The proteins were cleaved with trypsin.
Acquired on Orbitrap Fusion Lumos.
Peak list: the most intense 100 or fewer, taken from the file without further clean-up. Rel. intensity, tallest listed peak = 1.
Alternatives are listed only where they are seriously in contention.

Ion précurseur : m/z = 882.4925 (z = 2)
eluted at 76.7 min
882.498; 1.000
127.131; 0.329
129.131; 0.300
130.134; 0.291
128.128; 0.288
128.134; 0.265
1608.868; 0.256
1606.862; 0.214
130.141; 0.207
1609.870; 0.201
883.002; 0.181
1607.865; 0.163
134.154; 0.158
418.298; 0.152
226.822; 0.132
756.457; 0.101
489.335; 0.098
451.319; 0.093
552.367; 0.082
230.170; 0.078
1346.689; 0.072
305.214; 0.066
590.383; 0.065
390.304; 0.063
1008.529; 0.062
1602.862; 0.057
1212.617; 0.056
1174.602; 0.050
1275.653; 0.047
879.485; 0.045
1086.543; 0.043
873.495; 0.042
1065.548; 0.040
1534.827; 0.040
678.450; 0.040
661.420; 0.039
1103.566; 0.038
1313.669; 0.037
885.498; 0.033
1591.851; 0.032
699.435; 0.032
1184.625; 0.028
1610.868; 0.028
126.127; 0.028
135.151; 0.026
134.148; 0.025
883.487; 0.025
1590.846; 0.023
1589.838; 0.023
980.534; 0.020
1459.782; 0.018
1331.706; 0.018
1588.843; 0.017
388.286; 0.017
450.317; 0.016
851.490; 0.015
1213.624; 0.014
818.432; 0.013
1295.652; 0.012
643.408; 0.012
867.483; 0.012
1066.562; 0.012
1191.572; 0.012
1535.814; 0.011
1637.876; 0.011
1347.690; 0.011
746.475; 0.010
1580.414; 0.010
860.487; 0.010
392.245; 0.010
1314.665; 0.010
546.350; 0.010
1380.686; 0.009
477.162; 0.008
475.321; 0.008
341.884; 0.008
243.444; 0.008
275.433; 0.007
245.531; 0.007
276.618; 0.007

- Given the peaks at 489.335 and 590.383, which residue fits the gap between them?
  A difference of 101.048 is observed; it matches threonine (T), residue mass 101.048.

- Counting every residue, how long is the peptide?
  It has 10 residues.

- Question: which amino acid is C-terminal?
  K, lysine.

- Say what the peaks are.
  451.319 (y1 +K[+304.2071]) | 552.367 (y2 +T) | 699.435 (y3 +F) | 756.457 (y4 +G) | 885.498 (y5 +E) | 1103.566 (y6 +W[+31.9898]) | 1174.602 (y7 +A) | 1275.653 (y8 +T) | 1346.689 (y9 +A) | 418.298 (b1 +[+304.2071]-L) | 489.335 (b2 +A) | 590.383 (b3 +T) | 661.420 (b4 +A) | 879.485 (b5 +W[+31.9898]) | 1008.529 (b6 +E) | 1065.548 (b7 +G) | 1212.617 (b8 +F) | 1313.669 (b9 +T) | 867.483 (y5-H2O) | 1086.543 (y6-NH3) | 643.408 (b4-H2O) | 1295.652 (b9-H2O) | 390.304 (a1) | 851.490 (a5) | 980.534 (a6) | 1184.625 (a8) | 873.495 (prec-H2O²⁺) | 882.498 (prec²⁺) | 305.214 (intact tag) | 126.127 (reporter) | 127.131 (reporter) | 128.128 (reporter) | 128.134 (reporter) | 129.131 (reporter) | 130.134 (reporter) | 130.141 (reporter) | 134.148 (reporter) | 134.154 (reporter) | 135.151 (reporter) | 883.002 (prec²⁺ isotope) | 1213.624 (b8 isotope) | 1314.665 (b9 isotope) | 1347.690 (y9 isotope)

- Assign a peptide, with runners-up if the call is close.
  [+304.2071]-LATAW[+31.9898]EGFTK[+304.2071]
Estimated probability: 0.90

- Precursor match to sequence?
  The error is -2.6 ppm, given a calculated m/z of 882.4948.

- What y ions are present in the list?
  y1, y2, y3, y4, y5, y6, y7, y8 and y9.